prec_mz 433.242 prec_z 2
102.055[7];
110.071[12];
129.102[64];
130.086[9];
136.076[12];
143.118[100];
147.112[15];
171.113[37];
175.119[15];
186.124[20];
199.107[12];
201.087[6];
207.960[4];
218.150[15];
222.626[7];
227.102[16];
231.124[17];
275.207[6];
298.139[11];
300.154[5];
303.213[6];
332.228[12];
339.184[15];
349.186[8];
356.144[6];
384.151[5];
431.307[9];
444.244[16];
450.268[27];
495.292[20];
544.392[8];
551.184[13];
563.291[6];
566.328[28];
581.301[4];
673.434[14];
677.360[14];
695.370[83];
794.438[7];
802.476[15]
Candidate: AVEAYGKK
Confidence: 99%
Theoretical neutral mass: 864.4705 Da; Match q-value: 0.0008; Source protein: Delta-sarcoglycan (SGCD, Q92629); Protein positions: 130-137; Measured neutral mass: 864.469 Da; Order not fixed by the main ion series: none
Annotation: y1 147.112; y2 275.207; y3 332.228; y4 495.292; y5 566.328; y6 695.370; y7 794.438; b2 171.113; b3 300.154; y1-H2O 129.102; y1-NH3 130.086; y6-H2O 677.360; y6-H2O++ 339.184; a2 143.118; int. GK 186.124; int. EA 201.087; int. YGK 349.186; immonium E 102.055; immonium Y 136.076

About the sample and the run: Taxon: Homo sapiens. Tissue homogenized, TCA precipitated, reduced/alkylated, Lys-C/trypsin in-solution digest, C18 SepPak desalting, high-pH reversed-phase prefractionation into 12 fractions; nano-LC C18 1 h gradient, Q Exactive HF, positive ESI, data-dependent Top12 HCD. Sample conditions: material: right atrium biopsy; clinical group: mitral valve regurgitation; fraction: 2. Digestion of the proteins employed trypsin. Note that fragmentation was by HCD.